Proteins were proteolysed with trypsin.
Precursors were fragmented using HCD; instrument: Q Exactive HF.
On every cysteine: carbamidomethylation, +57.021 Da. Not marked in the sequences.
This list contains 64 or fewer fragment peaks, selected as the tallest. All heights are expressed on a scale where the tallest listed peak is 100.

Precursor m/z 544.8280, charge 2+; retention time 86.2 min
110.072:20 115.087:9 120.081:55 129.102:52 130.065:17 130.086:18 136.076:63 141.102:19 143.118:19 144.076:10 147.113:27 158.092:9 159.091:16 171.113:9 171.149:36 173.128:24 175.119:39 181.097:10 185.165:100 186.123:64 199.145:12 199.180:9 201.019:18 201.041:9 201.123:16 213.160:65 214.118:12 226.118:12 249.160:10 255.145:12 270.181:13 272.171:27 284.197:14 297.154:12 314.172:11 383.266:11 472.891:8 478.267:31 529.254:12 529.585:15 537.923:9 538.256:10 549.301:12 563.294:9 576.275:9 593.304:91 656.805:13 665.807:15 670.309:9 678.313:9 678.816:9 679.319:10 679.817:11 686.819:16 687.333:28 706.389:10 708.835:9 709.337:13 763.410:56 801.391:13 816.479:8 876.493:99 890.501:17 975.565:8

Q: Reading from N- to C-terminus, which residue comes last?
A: R, that is, arginine.

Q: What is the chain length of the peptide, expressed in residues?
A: A total of 10 residues.

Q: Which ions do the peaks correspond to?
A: 136.076: Imm-Y, 158.092: y1-NH3, 175.119: y1, 185.165: a2, 213.160: b2, 270.181: internal VLG, 284.197: internal LGL, 297.154: y5²⁺, 383.266: b4, 576.275: y5-NH3, 593.304: y5, 706.389: y6, 763.410: y7, 876.493: y8, 975.565: y9

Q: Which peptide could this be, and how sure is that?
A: IVLGLPTYGR (confidence 98%)